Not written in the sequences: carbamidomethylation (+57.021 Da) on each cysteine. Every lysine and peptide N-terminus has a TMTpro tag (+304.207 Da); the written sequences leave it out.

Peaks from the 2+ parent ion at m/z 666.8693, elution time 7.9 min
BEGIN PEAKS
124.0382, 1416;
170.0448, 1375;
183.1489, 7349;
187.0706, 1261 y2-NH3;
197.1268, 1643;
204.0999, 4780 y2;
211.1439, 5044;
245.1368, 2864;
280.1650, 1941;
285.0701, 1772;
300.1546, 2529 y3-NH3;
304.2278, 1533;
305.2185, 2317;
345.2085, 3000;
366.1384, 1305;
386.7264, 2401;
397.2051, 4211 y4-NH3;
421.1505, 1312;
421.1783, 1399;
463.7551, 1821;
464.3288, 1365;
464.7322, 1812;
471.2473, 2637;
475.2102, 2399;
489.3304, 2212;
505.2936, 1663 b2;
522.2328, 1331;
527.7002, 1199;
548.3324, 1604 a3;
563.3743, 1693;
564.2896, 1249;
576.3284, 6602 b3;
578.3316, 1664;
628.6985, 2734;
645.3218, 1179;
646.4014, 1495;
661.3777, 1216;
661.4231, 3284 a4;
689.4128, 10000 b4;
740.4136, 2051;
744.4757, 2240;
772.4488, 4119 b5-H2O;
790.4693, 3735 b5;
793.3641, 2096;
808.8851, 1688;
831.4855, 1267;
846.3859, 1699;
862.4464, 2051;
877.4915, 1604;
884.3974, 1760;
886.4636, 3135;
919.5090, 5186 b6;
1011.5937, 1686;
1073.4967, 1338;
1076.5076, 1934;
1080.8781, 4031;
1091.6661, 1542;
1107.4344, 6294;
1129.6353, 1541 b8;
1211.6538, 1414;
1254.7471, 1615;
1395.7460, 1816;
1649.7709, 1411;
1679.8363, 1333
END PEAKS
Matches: {"AEALTEPLNA": "confident"}
Modified residues: only the fixed ones
Chemical formula: C52[13C]7H98N12[15N]2O20
Theoretical neutral mass: 1331.7257 Da
Error: -1.3 ppm
Intensity explained: 32%
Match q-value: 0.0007
Protein match: CKLF-like MARVEL transmembrane domain-containing protein 6 (CMTM6, Q9NX76)
Protein positions: 174-183
Order not shown by the fragments: A1-E2, P7-L8, N9-A10

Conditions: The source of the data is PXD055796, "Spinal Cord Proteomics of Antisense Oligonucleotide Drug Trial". Organism(s): Homo sapiens. Experimental condition: run type: fraction series; material: spinal cord tissue; extract: high-pH reversed-phase peptide fraction; fraction: 54. For digestion, trypsin was used. Note that the data were acquired on Orbitrap Astral with HCD fragmentation.